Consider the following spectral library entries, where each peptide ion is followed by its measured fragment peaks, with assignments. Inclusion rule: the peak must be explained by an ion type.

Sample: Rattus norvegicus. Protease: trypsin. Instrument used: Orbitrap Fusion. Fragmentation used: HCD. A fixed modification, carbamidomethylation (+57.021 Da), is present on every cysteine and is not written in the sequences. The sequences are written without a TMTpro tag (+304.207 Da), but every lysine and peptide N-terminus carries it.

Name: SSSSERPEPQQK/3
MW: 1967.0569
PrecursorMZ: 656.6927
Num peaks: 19
305.2143 676 cleaved tag
354.1766 143 internal-PQQ
392.2464 352 b1
402.7484 257 y4 2+
451.3198 686 y1
469.7468 389 b6 2+
566.3103 269 b3
579.3783 467 y2
582.7944 412 b8 2+
593.8466 173 y7 2+
653.3418 215 b4
690.4114 156 y3-NH3
759.3803 181 b11 2+
782.3851 346 b5
804.4897 999 y4
921.4602 524 b6-NH3
1030.5823 232 y6
1147.5562 146 b8-NH3
1164.5800 163 b8
Estimated probability: 99%

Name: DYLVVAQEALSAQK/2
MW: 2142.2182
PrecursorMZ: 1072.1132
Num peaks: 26
305.2145 479 cleaved tag
392.2464 257 a1
420.2415 761 b1
451.3199 999 y1
555.3094 221 a2
579.3776 146 y2
583.3045 591 b2
633.3875 193 y3-NH3
650.4157 297 y3
668.3948 218 a3
696.3883 943 b3
737.4481 358 y4
767.4628 89 a4
795.4565 885 b4
850.5319 148 y5
894.5252 513 b5
921.5674 132 y6
965.5608 307 b6
1050.6147 99 y7
1063.5929 147 prec-NH3 2+
1093.6174 82 b7
1178.6678 127 y8
1222.6641 152 b8
1249.7078 92 y9
1293.6964 87 b9
1348.7740 80 y10
Estimated probability: 99%

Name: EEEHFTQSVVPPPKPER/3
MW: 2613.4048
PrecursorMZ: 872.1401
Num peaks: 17
120.0808 111 immonium F
175.1190 274 y1
305.2144 554 cleaved tag
415.2043 715 b4 2+
488.7383 238 b5 2+
530.2579 166 b6-H2O 2+
539.2622 268 b6 2+
562.8409 291 y7 2+
563.2999 120 b2
637.8023 643 b8-H2O 2+
646.8067 317 b8 2+
692.3414 380 b3
737.3601 138 b10-NH3 2+
829.4005 270 b4
1027.6205 189 y6
1124.6738 999 y7
1223.7378 124 y8
Estimated probability: 99%

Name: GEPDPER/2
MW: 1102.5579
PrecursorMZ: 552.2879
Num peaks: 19
157.1086 15 y1-H2O
158.0929 51 y1-NH3
175.1194 510 y1
199.1082 51 internal-EP-CO
213.0874 28 internal-PD
227.1031 87 internal-EP
287.1357 35 y2-NH3
304.1622 20 y2
305.2149 24 cleaved tag
362.2364 48 b1
383.2047 40 y3-H2O
384.1886 128 y3-NH3
401.2151 999 y3
463.2846 50 a2
491.2795 110 b2
499.2155 17 y4-NH3
588.3320 16 b3
613.2951 43 y5
703.3599 167 b4
Estimated probability: 98%